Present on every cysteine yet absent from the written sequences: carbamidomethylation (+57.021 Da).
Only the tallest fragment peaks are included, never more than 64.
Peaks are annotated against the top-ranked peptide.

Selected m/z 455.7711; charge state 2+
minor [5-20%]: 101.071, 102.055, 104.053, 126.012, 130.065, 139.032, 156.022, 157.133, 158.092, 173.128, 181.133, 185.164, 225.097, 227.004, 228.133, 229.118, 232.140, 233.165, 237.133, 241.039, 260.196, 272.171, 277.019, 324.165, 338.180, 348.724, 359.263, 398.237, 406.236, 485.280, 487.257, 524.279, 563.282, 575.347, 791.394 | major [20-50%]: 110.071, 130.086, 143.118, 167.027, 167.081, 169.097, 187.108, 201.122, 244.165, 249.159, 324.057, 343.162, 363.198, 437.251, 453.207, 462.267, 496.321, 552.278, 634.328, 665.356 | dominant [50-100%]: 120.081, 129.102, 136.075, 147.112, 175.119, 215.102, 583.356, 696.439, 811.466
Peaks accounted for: 110.071 (immonium H); 129.102 (y_1-H2O); 130.086 (y_1-NH3); 147.112 (y_1); 187.108 (a_2); 215.102 (b_2); 260.196 (y_2); 324.165 (SHV internal); 338.180 (ISH internal); 348.724 (y_6 2+); 359.263 (y_3); 406.236 (y_7 2+); 437.251 (ISHV internal); 453.207 (DISH internal); 496.321 (y_4); 524.279 (a_5); 552.278 (b_5); 583.356 (y_5); 696.439 (y_6); 811.466 (y_7)
Proposed sequence: VDISHVLK, probability 0.99
Elemental formula: C41H71N11O12
Calculated monoisotopic mass: 909.5284 Da
Precursor error: -0.8 ppm
Bonds covered: 7 of 7

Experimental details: Sample species: Marchantia polymorpha. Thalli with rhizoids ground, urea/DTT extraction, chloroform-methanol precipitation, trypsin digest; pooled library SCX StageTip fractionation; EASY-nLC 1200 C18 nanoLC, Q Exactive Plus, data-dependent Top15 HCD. Experimental condition: run type: fraction series; material: thallus with rhizoids; pooled conditions: Tak-1, Tak-2, Mpfer-1, Mpmri-1; extract: strong cation exchange fractionation; fraction: SCX fraction 8. Proteins were cut into peptides with trypsin. Data were collected with HCD fragmentation on Q Exactive Plus.